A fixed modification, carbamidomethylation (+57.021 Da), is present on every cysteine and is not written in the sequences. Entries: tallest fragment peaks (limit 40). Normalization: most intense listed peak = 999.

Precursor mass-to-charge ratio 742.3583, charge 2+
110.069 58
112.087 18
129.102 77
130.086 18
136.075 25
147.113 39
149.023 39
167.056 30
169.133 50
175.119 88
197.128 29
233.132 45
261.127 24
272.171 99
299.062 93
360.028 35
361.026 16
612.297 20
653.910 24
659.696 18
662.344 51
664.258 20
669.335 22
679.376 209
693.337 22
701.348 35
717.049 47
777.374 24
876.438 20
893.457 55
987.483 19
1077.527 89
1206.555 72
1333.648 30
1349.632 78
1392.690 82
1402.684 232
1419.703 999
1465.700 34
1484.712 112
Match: M[Oxidation]LSNEVDNHRPR
Chance of being right: 90%
Mass error: +1.5 ppm | Bonds covered: 4 of 11 | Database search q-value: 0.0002 | Protein: Spectrin beta chain (A0A3Q0KNV9) | Residues: 1540-1551
Peaks accounted for: 110.069 (imm(H)), 112.087 (imm(R-17)), 175.119 (y1), 197.128 (b2-64), 233.132 (a2), 261.127 (b2), 272.171 (y2), 612.297 (y10^2), 662.344 (y5-17), 679.376 (y5), 777.374 (y6-17), 876.438 (y7-17), 1206.555 (y10-17)

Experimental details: The sample derives from Schistosoma mansoni. Proteolysis was carried out with trypsin.